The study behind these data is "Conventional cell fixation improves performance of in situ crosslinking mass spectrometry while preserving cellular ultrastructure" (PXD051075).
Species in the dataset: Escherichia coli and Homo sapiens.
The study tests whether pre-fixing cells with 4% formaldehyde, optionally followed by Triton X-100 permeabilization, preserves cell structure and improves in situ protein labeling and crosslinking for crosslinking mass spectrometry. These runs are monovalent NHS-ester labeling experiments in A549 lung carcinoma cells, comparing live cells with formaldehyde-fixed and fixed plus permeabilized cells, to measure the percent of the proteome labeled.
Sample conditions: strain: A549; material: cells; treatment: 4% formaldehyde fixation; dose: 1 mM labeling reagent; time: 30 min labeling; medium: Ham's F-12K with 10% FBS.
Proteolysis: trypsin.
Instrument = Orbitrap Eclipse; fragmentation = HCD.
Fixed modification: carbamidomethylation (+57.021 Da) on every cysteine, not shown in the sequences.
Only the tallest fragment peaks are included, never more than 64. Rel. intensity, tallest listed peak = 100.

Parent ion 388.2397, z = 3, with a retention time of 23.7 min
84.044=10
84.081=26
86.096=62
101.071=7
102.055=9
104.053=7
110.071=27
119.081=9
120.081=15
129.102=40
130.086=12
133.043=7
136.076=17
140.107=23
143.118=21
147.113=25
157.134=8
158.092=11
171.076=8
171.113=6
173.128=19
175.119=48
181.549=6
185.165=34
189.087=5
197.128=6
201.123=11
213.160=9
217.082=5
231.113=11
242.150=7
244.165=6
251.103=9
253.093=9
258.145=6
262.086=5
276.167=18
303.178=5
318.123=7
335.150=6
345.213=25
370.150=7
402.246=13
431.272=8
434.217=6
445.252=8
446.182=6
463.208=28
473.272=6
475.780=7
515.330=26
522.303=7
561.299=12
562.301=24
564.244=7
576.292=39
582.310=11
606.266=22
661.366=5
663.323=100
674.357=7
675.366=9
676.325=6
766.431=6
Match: LVK(prop)K(prop)HAAQR
Confidence: 0.75
Competing matches: anything else [0.25]
Measured neutral mass: 1161.697 Da
What each peak is: y1 175.119 | y2 303.178 | y4 445.252 | y5 582.310 | y6 766.431 | y7^2 475.780 | b2 213.160 | y1-NH3 158.092 | a2 185.165 | immonium Q-NH3 84.044 | immonium L/I 86.096 | immonium Q 101.071 | immonium H 110.071